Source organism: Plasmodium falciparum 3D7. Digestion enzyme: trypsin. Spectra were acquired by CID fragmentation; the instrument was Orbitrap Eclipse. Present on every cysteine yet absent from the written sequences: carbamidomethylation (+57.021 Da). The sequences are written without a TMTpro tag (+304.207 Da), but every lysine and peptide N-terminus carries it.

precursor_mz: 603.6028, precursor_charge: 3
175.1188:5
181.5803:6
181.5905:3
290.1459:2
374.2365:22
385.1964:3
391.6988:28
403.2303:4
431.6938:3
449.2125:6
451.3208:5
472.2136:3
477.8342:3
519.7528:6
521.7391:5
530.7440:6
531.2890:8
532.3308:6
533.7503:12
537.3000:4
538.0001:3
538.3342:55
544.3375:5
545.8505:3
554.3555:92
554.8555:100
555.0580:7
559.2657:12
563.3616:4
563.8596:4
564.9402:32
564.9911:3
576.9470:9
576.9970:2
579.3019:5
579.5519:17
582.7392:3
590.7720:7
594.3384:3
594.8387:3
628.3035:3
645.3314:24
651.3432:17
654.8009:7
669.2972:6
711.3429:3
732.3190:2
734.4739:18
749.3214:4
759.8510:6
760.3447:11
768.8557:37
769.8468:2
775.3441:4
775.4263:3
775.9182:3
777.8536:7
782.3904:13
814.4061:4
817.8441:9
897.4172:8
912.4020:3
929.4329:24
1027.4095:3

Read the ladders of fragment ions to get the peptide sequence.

The neutral mass of the precursor (m/z 603.6028, 3+) is 1807.787 Da.

The y series goes from the C-terminus, and its starting value is water plus a proton (19.018):
y1 175.1188: +156.1010 = R
y2 290.1459: +115.0271 = D
y3 403.2303: +113.0844 = L/I
y4 531.2890: +128.0587 = Q
y5 645.3314: +114.0424 = N
y6 782.3904: +137.0590 = H
y7 897.4172: +115.0268 = D
From the last y ion up to MH+: 911.38 = residues left unassigned

Reading the b ions from the N-terminus, with a proton (1.007) as the start:
b1 472.2136: +471.2063 = S(+79.97) with the terminal +304.21
b3 749.3214: +277.1078 = maybe N + Y; order not shown
b5 1027.4095: +278.0881 = maybe D + Y, or M + M(+15.99); order not shown

From b 749.3214, y 897.4172 and the neutral mass: 163.06 = Y

These singly charged ions give only part of the sequence: S(ph)[277.1078]YDHNQLDR. L stands for leucine or isoleucine, which have the same mass.

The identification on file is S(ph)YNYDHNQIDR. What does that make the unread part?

277.1078 Da is YN, whose residues add up to 277.106.
Peptide mass: 1807.785 Da (calculated).

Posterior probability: 0.99
Peak assignments:
y1+	175.12
y2+	290.15
y3+	403.23
y4+	531.29
y5+	645.33
y6+	782.39
y6++	391.70
y7+	897.42
y7++	449.21
y8++	530.74
y10++	669.30
b1+	472.21
b3+	749.32
b5+	1027.41
b6++	582.74
b10++	817.84
y5-NH3+	628.30
y8-H2O++	521.74
b2-H3PO4+	537.30
b3-H3PO4+	651.34
b4-H3PO4+	814.41
b5-H3PO4+	929.43
b6-H3PO4++	533.75
b7-H3PO4++	590.77
b8-H3PO4++	654.80
b9-H3PO4++	711.34
b10-H3PO4++	768.86